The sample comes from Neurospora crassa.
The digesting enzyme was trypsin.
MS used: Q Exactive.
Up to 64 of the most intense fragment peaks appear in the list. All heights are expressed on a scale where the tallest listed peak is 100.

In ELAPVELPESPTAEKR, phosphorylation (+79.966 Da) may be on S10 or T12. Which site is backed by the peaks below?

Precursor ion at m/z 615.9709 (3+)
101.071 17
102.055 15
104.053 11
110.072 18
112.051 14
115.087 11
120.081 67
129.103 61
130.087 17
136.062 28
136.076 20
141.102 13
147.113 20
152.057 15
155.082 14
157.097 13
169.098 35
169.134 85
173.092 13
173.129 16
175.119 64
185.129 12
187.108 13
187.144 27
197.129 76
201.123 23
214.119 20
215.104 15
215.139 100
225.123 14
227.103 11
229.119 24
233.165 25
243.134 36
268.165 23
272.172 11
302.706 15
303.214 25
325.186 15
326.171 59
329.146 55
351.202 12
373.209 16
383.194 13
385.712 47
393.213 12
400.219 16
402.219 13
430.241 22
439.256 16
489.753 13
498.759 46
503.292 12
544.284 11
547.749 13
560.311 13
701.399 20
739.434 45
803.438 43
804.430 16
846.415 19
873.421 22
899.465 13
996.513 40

It sits on S10: ELAPVELPES[Phospho]PTAEKR. A modification at S10 accounts for y6 2+ at 351.202 and y6 at 701.399, whereas one at T12 does not.

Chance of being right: 99%
Explained peaks: 102.055: a1, 175.119: y1, 215.139: a2, 225.123: b2-H2O, 243.134: b2, 268.165: internal APV, 303.214: y2, 326.171: internal PVE, 351.202: y6 2+, 385.712: y7-H3PO4 2+, 393.213: b4-H2O, 439.256: internal PVEL, 498.759: y9-H3PO4 2+, 503.292: y4, 547.749: y9 2+, 701.399: y6, 899.465: y8-H3PO4, 996.513: y9-H3PO4